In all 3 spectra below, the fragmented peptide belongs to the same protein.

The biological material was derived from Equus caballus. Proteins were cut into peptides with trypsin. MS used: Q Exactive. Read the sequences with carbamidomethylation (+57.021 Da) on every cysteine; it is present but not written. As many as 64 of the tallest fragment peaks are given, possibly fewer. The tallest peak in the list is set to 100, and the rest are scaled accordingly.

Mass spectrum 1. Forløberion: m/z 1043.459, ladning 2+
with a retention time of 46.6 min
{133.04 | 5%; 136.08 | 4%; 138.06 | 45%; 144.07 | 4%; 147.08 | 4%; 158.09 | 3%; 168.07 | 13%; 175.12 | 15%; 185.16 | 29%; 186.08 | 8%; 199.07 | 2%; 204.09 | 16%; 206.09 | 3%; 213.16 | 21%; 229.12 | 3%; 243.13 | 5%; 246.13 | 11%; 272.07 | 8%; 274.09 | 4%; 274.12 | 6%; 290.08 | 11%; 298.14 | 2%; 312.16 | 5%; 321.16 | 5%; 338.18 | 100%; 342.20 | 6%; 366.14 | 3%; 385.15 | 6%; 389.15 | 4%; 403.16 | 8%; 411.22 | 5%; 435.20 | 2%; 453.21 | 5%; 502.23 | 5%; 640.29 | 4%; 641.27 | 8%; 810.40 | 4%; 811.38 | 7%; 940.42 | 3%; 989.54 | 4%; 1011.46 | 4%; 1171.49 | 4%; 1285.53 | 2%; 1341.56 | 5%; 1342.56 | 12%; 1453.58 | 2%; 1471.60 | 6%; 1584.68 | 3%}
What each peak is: 175.12 (y1), 338.18 (y2), 453.21 (y3), 641.27 (y5), 811.38 (y7), 940.42 (y8), 1011.46 (y9), 1171.49 (y10), 1285.53 (y11), 1342.56 (y12), 1471.60 (y13), 1584.68 (y14), 213.16 (b2), 342.20 (b3), 502.23 (b4), 158.09 (y1-NH3), 321.16 (y2-NH3), 435.20 (y3-H2O), 1453.58 (y13-H2O), 185.16 (a2), 229.12 (internal VE), 243.13 (internal LE), 246.13 (internal CL-CO), 272.07 (internal EC-H2O), 274.12 (internal CL), 290.08 (internal EC), 385.15 (internal ECL-H2O), 389.15 (internal VEC), 403.16 (internal ECL), 133.04 (Imm-C(cam)), 136.08 (Imm-Y)
Peptide: LVECLEGNCAEGLGMN(deam)YR
Confidence: very strong, 99%

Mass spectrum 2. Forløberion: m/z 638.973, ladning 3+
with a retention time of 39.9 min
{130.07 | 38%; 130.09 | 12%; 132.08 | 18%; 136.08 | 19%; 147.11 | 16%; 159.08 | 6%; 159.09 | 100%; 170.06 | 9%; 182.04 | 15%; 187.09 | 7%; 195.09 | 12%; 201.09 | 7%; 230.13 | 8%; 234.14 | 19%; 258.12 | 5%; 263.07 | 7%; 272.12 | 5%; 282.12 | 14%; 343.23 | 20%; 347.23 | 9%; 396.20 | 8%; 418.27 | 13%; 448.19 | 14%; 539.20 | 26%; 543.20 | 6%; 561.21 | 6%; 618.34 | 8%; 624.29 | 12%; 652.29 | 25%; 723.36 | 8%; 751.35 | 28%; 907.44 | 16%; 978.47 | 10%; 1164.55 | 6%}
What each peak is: 147.11 (y1), 234.14 (y2), 347.23 (y3), 418.27 (y4), 618.34 (y6), 907.44 (y9), 978.47 (y10), 1164.55 (y11), 195.09 (b2), 282.12 (b3), 539.20 (b5), 652.29 (b6), 751.35 (b7), 130.09 (y1-NH3), 624.29 (a6), 723.36 (a7), 159.08 (internal AS), 201.09 (internal AE), 230.13 (internal WA-CO), 258.12 (internal WA), 272.12 (internal AEA), 159.09 (Imm-W)
Peptide: HGSPCLVWASSDAEALSK
Confidence: very strong, 99%

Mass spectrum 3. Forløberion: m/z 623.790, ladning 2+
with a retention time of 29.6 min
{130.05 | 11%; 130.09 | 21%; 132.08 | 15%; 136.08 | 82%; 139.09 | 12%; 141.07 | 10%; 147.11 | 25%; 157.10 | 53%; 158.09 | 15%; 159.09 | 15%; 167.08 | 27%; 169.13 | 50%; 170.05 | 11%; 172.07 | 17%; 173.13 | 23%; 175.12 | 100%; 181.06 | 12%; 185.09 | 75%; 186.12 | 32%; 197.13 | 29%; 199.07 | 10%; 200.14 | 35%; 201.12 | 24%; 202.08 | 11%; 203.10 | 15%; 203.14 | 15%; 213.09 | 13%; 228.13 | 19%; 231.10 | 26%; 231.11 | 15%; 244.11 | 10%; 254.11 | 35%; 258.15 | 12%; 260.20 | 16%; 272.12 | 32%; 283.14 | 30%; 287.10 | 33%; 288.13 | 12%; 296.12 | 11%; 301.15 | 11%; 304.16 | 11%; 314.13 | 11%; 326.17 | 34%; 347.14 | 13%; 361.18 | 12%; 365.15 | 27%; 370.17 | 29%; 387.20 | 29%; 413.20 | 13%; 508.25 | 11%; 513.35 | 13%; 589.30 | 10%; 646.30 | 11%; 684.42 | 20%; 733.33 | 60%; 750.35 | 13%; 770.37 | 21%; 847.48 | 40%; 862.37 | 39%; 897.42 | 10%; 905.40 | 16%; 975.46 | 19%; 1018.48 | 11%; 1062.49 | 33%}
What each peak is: 175.12 (y1), 387.20 (y3), 646.30 (y5), 733.33 (y6), 862.37 (y7), 975.46 (y8), 1062.49 (y9), 185.09 (b2), 272.12 (b3), 158.09 (y1-NH3), 370.17 (y3-NH3), 167.08 (b2-H2O), 254.11 (b3-H2O), 157.10 (a2), 347.14 (internal SCV)
Peptide: SPSLESCVPDR
Confidence: very strong, 99%

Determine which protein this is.
Prothrombin (F2, F7BFJ1).

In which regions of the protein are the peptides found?
LVECLEGNCAEGLGMNYR (101-118), SPSLESCVPDR (207-217), HGSPCLVWASSDAEALSK (230-247).

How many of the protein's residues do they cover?
47 of its 622 residues (8%).